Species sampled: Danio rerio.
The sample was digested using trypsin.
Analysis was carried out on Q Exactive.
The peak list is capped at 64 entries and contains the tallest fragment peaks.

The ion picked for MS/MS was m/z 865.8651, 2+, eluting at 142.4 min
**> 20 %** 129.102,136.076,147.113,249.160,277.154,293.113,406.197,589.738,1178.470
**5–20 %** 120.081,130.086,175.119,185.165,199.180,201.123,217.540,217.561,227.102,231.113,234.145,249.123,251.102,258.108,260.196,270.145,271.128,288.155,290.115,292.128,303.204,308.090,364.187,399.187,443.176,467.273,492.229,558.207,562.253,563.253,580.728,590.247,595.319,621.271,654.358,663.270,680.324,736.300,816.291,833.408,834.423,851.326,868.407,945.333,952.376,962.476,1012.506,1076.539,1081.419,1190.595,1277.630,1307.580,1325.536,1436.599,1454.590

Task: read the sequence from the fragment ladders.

The neutral mass calculated from the precursor m/z 865.8651 and charge 2+ is 1729.716 Da.

Reading the y ions from the C-terminus, with water plus a proton (19.018) as the start:
y1 147.113: +128.095 = K
y2 234.145: +87.032 = S
y4 492.229: +258.084 = a mass that would fit E + E
y5 621.271: +129.042 = E
y6 736.300: +115.029 = D
y7 851.326: +115.026 = D
y8 952.376: +101.050 = T
y9 1081.419: +129.043 = E
y10 1178.470: +97.051 = P
y11 1325.536: +147.066 = F
y12 1454.590: +129.054 = E
The last y ion falls 276.13 short of MH+, which corresponds to a gap consistent with L/I + Y

The b series is read from the N-terminus and starts from a proton (1.007):
b2 277.154: +276.147 = a gap consistent with L/I + Y
b3 406.197: +129.043 = E

Putting the steps together: [276.147]EFPETDDE[258.084]SK. This is not a full sequence.

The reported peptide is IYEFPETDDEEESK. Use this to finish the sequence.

276.147 = IY (calculated 276.147)
258.084 = EE (calculated 258.085)
Calculated mass 1729.721 Da; observed 1729.716 Da.

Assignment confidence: secure
Fragment matches: 147.113 y1, 234.145 y2, 492.229 y4, 621.271 y5, 736.300 y6, 851.326 y7, 952.376 y8, 1081.419 y9, 1178.470 y10, 589.738 y10^2+, 1325.536 y11, 663.270 y11^2+, 1454.590 y12, 277.154 b2, 406.197 b3, 129.102 y1-H2O, 130.086 y1-NH3, 580.728 y10-H2O^2+, 249.160 a2, 227.102 PE internal, 293.113 YE internal, 443.176 PETD internal, 558.207 PETDD internal, 120.081 imm F, 136.076 imm Y